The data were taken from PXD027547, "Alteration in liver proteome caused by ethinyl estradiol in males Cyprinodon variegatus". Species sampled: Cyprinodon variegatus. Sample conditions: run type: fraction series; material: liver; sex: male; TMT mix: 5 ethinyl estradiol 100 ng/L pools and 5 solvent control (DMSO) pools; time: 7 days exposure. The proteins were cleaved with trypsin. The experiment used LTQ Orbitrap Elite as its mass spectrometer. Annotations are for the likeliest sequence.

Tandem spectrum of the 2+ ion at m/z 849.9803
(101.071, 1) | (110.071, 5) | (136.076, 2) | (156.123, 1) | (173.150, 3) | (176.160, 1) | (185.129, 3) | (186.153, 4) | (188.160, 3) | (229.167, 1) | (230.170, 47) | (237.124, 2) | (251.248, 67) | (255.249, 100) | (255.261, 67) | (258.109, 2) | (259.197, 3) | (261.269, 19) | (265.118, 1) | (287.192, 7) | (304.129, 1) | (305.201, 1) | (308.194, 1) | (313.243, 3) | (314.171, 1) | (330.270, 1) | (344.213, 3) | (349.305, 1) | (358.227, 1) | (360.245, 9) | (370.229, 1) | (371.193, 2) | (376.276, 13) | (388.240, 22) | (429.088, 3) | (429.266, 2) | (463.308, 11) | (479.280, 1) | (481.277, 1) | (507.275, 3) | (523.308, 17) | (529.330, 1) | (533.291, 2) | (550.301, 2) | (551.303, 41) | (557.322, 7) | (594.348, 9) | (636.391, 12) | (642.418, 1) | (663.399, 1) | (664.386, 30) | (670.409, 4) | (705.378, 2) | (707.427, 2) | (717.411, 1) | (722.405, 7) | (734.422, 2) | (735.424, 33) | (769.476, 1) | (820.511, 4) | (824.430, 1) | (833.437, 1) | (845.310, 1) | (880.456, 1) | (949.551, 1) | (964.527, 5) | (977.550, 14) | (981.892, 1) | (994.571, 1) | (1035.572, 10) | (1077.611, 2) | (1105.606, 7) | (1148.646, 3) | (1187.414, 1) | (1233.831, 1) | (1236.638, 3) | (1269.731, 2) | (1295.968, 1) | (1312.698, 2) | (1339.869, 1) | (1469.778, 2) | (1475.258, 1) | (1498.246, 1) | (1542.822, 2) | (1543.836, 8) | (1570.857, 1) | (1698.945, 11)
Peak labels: {"230.170": "intact tag", "551.303": "b3", "735.424": "b5", "664.386": "b4", "388.240": "b2", "523.308": "a3", "977.550": "b7", "376.276": "y1", "636.391": "a4", "463.308": "y2", "1698.945": "p", "1035.572": "y7", "360.245": "a2", "594.348": "y3", "287.192": "b1", "1105.606": "b8", "722.405": "y4", "964.527": "y6", "1236.638": "b9", "1148.646": "y8", "259.197": "a1", "705.378": "y4-NH3", "533.291": "b3-H2O", "707.427": "a5", "136.076": "imm Y", "371.193": "LEQ internal", "1077.611": "a8", "949.551": "a7", "101.071": "imm Q", "717.411": "b5-H2O", "314.171": "ALE internal", "833.437": "y5-H2O", "370.229": "b2-H2O"}
First choice: (tmt)-GTYIALEQMSK(tmt)
Probability correct: 0.99
Also possible: none
Molecular formula: C70[13C]8H129N15[15N]2O22S
Calculated monoisotopic mass: 1697.9428 Da
Error: +1.9 ppm
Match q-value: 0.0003
Residues whose order the peaks leave open: L6-E7